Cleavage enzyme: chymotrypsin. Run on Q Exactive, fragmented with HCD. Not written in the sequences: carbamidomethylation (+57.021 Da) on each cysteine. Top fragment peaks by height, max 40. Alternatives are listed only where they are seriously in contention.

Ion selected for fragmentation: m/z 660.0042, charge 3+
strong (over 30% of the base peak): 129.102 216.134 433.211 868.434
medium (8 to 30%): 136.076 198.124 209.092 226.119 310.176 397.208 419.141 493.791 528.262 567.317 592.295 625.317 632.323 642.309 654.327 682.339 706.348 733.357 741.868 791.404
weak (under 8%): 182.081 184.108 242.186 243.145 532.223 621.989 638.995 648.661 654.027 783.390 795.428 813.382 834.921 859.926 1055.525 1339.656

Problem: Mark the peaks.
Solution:
182.081,y1 +Y
310.176,y2 +K
397.208,y3 +S
567.317,y5 +AV
682.339,y6 +D
795.428,y7 +L
868.434,y15^2
621.989,y16^3 +K
243.145,b2 +NK
1055.525,b9
528.262,b9^2
592.295,b10^2 +Q
706.348,b12^2 +LD
741.868,b13^2 +A
791.404,b14^2 +V
834.921,b15^2 +S
859.926,y15-NH3^2
226.119,b2-NH3
733.357,b13-NH3^2
654.327,precursor-NH3^3
198.124,internal SK-H2O
216.134,internal SK
136.076,imm. Y

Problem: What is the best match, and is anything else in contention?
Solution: NKGERLNQDQLDAVSKY, probability 0.99